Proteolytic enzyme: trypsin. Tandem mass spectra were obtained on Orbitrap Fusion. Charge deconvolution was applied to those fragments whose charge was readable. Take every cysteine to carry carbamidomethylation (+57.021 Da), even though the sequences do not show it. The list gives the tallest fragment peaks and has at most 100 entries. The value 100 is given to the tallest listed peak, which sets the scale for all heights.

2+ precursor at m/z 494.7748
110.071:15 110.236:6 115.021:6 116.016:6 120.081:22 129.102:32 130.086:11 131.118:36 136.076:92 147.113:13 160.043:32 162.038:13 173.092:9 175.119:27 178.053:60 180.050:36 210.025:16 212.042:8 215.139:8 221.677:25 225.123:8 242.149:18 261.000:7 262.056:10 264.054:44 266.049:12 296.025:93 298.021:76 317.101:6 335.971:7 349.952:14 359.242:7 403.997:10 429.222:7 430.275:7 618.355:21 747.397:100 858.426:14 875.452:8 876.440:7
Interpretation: IQESTAALR (99%)
Calculated mass: 987.5349 Da | Error: +0.1 ppm | Explained intensity: 23% | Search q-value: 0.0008 | Order not shown by the fragments: S4-T5, A7-L8
Labelled peaks:
ion	m/z
y1	175.119
y3	359.242
y4	430.275
y6	618.355
y7	747.397
y8	875.452
b2	242.149
y8-NH3	858.426
y8-H2O++	429.222
b2-NH3	225.123